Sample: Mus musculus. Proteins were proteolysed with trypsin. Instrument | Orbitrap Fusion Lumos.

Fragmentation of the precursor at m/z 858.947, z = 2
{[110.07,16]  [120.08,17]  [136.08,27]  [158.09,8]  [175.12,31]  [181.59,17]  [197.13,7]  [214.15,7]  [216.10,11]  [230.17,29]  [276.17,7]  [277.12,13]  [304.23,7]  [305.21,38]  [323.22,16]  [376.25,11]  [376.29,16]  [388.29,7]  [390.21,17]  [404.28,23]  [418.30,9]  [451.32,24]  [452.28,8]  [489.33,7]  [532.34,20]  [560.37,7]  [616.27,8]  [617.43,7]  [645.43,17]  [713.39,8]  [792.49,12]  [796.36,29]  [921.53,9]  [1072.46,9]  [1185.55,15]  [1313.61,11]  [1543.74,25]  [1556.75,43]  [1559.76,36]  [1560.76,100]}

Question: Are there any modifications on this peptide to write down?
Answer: Yes, specifically a TMTpro tag on the N-terminus.

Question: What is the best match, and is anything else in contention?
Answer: [TMTpro]-VQIFEYNENTR
Assignment confidence: 0.99

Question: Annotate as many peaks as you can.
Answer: 120.08 (F immonium) | 136.08 (Y immonium) | 158.09 (y1-NH3) | 175.12 (y1) | 276.17 (y2) | 305.21 (whole tag) | 376.29 (a1) | 390.21 (y3) | 404.28 (b1) | 532.34 (b2) | 616.27 (y5-NH3) | 617.43 (a3) | 645.43 (b3) | 792.49 (b4) | 796.36 (y6) | 921.53 (b5) | 1072.46 (y8) | 1185.55 (y9) | 1313.61 (y10)

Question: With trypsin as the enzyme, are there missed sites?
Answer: No, none.